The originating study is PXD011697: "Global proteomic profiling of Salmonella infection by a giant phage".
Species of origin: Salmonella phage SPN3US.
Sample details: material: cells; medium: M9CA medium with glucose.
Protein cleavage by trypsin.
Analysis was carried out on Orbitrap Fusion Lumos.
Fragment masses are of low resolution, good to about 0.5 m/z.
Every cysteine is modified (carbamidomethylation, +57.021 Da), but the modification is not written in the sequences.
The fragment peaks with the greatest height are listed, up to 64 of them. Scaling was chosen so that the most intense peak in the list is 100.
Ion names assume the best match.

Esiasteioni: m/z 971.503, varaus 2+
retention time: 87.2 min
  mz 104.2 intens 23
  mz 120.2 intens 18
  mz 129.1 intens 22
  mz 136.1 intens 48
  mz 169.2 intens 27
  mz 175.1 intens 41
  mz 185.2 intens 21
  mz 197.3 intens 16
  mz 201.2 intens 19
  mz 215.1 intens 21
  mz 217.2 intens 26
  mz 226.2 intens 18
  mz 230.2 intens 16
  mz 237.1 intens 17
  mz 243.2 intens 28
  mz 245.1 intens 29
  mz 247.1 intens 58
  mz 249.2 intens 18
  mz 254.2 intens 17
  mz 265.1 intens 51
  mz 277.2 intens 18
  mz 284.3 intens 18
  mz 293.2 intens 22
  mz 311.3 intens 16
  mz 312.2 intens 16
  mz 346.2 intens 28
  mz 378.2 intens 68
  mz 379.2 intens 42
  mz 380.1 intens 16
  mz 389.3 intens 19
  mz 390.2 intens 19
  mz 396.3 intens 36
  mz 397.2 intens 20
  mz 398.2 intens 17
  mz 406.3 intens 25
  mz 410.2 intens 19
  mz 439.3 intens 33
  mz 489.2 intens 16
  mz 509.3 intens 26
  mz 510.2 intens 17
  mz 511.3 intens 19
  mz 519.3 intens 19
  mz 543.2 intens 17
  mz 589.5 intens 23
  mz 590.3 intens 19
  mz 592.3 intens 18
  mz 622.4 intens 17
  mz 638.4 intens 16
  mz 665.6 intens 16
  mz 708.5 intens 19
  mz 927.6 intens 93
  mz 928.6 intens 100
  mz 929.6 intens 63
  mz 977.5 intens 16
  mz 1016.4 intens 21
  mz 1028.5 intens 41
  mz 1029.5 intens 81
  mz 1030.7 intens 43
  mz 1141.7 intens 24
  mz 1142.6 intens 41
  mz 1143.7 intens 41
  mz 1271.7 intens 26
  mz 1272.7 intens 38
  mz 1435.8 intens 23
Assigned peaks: y1 +R (175.1); y3 +TI (389.3); y5 +AE (589.5); y8 +PQI (927.6); y9 +T (1028.5); y10 +I (1141.7); b2 +YT (265.1); b3 +M (396.3); b4 +L (509.3); y12-H2O^2 (708.5); b2-H2O (247.1); b3-H2O (378.2); a2 (237.1); M immonium (104.2)
Matches: {"YTMLYEITPQIAETIR": 0.99}
Modified residues: none | Formula: C88H140N20O27S | Intensity explained: 29% | Bonds covered: 9 of 15 | Precursor neutral mass: 1940.991 Da | Stretches of unproven order: Y1-T2, Y5-E6, P9-I11, A12-E13, T14-I15